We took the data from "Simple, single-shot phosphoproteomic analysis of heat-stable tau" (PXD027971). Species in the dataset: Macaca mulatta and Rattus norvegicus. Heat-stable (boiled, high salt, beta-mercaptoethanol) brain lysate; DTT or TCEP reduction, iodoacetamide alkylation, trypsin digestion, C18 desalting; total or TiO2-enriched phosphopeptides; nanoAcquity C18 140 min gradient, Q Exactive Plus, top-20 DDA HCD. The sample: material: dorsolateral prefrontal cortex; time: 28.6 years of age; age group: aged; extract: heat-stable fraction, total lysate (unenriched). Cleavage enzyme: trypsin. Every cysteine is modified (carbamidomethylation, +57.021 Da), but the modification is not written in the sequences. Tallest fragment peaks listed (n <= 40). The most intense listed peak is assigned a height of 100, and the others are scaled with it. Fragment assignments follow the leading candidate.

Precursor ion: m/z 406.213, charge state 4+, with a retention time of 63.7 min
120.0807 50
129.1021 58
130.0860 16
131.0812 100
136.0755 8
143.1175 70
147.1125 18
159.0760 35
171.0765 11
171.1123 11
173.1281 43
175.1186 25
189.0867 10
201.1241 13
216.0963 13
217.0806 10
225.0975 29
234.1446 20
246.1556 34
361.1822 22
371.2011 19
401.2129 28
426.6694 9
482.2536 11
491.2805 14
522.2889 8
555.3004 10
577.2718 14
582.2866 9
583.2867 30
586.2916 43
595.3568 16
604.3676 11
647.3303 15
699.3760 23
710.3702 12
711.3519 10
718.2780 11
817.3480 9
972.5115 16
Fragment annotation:
131.0812 → a2
129.1021 → y1-H2O
586.2916 → y5
159.0760 → b2
699.3760 → y6
234.1446 → y2
371.2011 → y3
147.1125 → y1
130.0860 → y1-NH3
972.5115 → y9
647.3303 → y12²⁺
216.0963 → b3
Best candidate: SAGLPSHSSVISQHSK
Probability: 0.99
PTMs: none; Chemical formula: C68H112N22O24; Calculated mass: 1620.8220 Da; Matched intensity: 41%; Cleavages seen: 9 of 15; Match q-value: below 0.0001; Order taken from the database: S1-A2, P5-H7, S8-V10, S12-Q13